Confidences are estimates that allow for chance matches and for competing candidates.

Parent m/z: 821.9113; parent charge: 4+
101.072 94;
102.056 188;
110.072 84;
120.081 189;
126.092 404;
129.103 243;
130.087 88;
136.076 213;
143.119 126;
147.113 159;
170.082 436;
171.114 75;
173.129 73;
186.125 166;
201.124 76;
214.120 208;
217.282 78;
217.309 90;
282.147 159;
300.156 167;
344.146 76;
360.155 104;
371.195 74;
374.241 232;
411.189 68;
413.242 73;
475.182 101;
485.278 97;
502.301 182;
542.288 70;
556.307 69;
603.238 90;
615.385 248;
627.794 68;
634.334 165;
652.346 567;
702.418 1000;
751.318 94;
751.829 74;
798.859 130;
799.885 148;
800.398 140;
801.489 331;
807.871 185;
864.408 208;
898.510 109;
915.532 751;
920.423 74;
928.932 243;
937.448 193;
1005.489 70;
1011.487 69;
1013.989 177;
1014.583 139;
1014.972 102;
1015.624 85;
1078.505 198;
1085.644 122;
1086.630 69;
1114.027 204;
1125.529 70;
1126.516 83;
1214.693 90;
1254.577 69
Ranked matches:
* KEHASVPFDDQC[Carbamidomethyl]SILEK[Malonyl]EAVNVSLQNLK (prob. 0.99)
Modifications: carbamidomethylation on C12 and malonylation on K17
Molecular formula: C141H226N38O50S
Precursor error: +4.0 ppm
Intensity explained: 73%
Backbone bonds with an ion: 18 of 27
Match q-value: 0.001
Neutral mass: 3283.616 Da
Order not fixed by the main ion series: K1-V6, P7-D9, C12-S13, N26-L27
Matched peaks: 147.11 -> y1, 374.24 -> y3, 502.30 -> y4, 615.39 -> y5, 702.42 -> y6, 801.49 -> y7, 915.53 -> y8, 1014.58 -> y9, 1085.64 -> y10, 1214.69 -> y11, 652.35 -> b6, 1011.49 -> b9, 1126.52 -> b10, 1254.58 -> b11, 627.79 -> b11++, 751.32 -> b13++, 807.87 -> b14++, 864.41 -> b15++, 928.93 -> b16++, 129.10 -> y1-H2O, 130.09 -> y1-NH3, 485.28 -> y4-NH3, 898.51 -> y8-NH3, 634.33 -> b6-H2O, 798.86 -> b14-H2O++, 920.42 -> b16-NH3++, 143.12 -> int AV-CO, 171.11 -> int AV, 173.13 -> int SI-CO, 186.13 -> int VN-CO, 201.12 -> int SI, 214.12 -> int VN, 282.15 -> int EAV-H2O, 300.16 -> int EAV, 344.15 -> int EK[Malonyl], 360.16 -> int PFD, 475.18 -> int PFDD, 603.24 -> int PFDDQ, 101.07 -> immonium Q, 102.06 -> immonium E, 110.07 -> immonium H, 120.08 -> immonium F, 751.83 -> b13++ iso1, 1086.63 -> y10 iso1

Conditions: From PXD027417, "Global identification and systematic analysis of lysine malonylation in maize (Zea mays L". The sample was taken from Zea mays. Sample conditions: strain: Qingnong-11; material: young leaves; time: four-leaf stage; setting: greenhouse, 25 °C; extract: anti-malonyllysine antibody enrichment of tryptic peptides. The digestion used trypsin. The spectra come from Q Exactive Plus, and fragmentation was by HCD.